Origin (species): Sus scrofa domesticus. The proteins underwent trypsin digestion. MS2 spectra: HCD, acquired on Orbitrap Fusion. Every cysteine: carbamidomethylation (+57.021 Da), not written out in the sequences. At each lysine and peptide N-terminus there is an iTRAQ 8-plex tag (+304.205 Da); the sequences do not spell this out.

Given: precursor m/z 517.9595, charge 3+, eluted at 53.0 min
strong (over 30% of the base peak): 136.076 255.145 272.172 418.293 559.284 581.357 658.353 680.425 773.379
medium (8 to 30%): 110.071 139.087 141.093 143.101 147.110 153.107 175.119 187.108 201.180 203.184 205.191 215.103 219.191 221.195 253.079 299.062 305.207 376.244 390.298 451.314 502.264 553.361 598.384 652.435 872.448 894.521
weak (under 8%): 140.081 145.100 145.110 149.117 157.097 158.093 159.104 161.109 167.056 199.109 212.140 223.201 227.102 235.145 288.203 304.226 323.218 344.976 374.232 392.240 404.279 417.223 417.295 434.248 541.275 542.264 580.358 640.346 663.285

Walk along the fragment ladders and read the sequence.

With m/z 517.9595 and charge 3+, the precursor has a neutral mass of 1550.857 Da.

y series, reading in from the C-terminus, initial value water plus a proton (19.018):
y1 175.119: +156.101 = R
y2 272.172: +97.053 = P
y4 502.264: +230.092 = possibly E + T, or M + V (order not shown)
y5 559.284: +57.020 = G
y6 658.353: +99.069 = V
y7 773.379: +115.026 = D
y8 872.448: +99.069 = V
From the last y ion to the intact peptide (MH+): 679.42 = a stretch that the mass alone does not identify

b series, reading in from the N-terminus, initial value a proton (1.007):
b1 418.293: +417.286 = L/I with the terminal +304.21
b2 581.357: +163.064 = Y
b3 680.425: +99.068 = V
b5 894.521: +214.096 = possibly D + V (order not shown)

From these steps alone: LYVVDVG<gap 230.092>PR. Any L could be I.

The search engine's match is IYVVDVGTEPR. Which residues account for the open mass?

- TE: calculated 230.090, observed 230.092
The peptide's calculated mass is 1550.861 Da.

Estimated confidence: confident
What each peak is: [(136.076, "Imm-Y"), (157.097, "internal VG"), (158.093, "y1-NH3+"), (175.119, "y1+"), (187.108, "internal VD-CO"), (199.109, "internal EP-CO"), (215.103, "internal VD"), (227.102, "internal EP"), (255.145, "y2-NH3+"), (272.172, "y2+"), (390.298, "a1+"), (418.293, "b1+"), (502.264, "y4+"), (541.275, "y5-H2O+"), (553.361, "a2+"), (559.284, "y5+"), (581.357, "b2+"), (640.346, "y6-H2O+"), (652.435, "a3+"), (658.353, "y6+"), (680.425, "b3+"), (773.379, "y7+"), (872.448, "y8+"), (894.521, "b5+")]